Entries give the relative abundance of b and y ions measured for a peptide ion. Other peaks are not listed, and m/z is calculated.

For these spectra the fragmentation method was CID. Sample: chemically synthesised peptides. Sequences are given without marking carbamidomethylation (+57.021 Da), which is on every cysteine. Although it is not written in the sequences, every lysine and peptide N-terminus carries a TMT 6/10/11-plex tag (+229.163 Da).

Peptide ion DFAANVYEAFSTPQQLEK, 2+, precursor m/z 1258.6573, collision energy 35
376.28 10 y1
492.27 9 b2
505.32 9 y2
563.30 16 b3
618.40 6 y3
634.34 14 b4
653.86 2 y9(2+)
746.46 5 y4
748.38 37 b5
847.45 48 b6
874.52 3 y5
884.97 2 y13(2+)
971.57 100 y6
1010.51 20 b7
1013.03 7 y16(2+)
1072.62 23 y7
1139.56 38 b8
1159.65 55 y8
1210.59 34 b9
1306.72 27 y9
1357.66 31 b10
1377.76 25 y10
1444.69 13 b11
1506.80 14 y11
1545.74 13 b12
1669.86 16 y12
1768.93 3 y13
1770.85 7 b14
1882.97 4 y14
1954.01 1 y15

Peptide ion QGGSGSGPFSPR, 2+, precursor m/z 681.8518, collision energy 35
272.17 8 y2
330.68 19 y6(2+)
358.23 33 b1
359.20 7 y3
402.70 2 y8(2+)
415.25 12 b2
446.22 1 y9(2+)
472.27 10 b3
503.24 3 y11(2+)
506.27 2 y4
559.30 11 b4
603.32 10 y5
616.33 10 b5
660.35 27 y6
703.36 14 b6
747.38 7 y7
760.38 33 b7
804.40 15 y8
857.43 2 b8
891.43 9 y9
948.45 15 y10
1004.50 28 b9
1005.47 100 y11
1091.53 55 b10
1188.58 9 b11

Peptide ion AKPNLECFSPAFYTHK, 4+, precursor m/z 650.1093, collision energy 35
257.17 19 y2(2+)
301.21 1 b1
307.69 10 y3(2+)
329.74 6 b2(2+)
376.28 39 y1
378.26 2 b3(2+)
389.23 8 y4(2+)
393.88 2 y8(3+)
435.28 7 b4(2+)
442.91 1 y9(3+)
462.76 10 y5(2+)
491.83 7 b5(2+)
496.25 6 y10(3+)
498.28 1 y6(2+)
513.33 51 y2
539.26 1 y11(3+)
546.81 12 y7(2+)
556.35 22 b6(2+)
590.32 9 y8(2+)
614.38 38 y3
614.97 13 y13(3+)
636.36 21 b7(2+)
658.47 4 b2
663.86 3 y9(2+)
709.90 28 b8(2+)
741.39 9 b15(3+)
743.87 28 y10(2+)
753.41 73 b9(2+)
766.41 3 y15(3+)
777.45 18 y4
801.94 2 b10(2+)
808.39 6 y11(2+)
837.46 100 b11(2+)
864.93 2 y12(2+)
910.99 62 b12(2+)
924.51 5 y5
970.48 5 y14(2+)
982.64 1 b5
992.52 17 b13(2+)
995.55 2 y6
1043.05 15 b14(2+)
1092.60 4 y7
1111.69 2 b6
1179.64 1 y8
1418.79 1 b8
1505.82 1 b9

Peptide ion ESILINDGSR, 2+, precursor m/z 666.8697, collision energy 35
319.17 78 y3
331.17 5 y6(2+)
359.21 13 b1
434.20 3 y4
446.24 13 b2
548.24 6 y5
559.33 24 b3
661.33 3 y6
672.41 21 b4
774.41 14 y7
785.50 22 b5
887.49 6 y8
899.54 9 b6
974.53 19 y9
1014.57 100 b7
1071.59 3 b8
1158.62 6 b9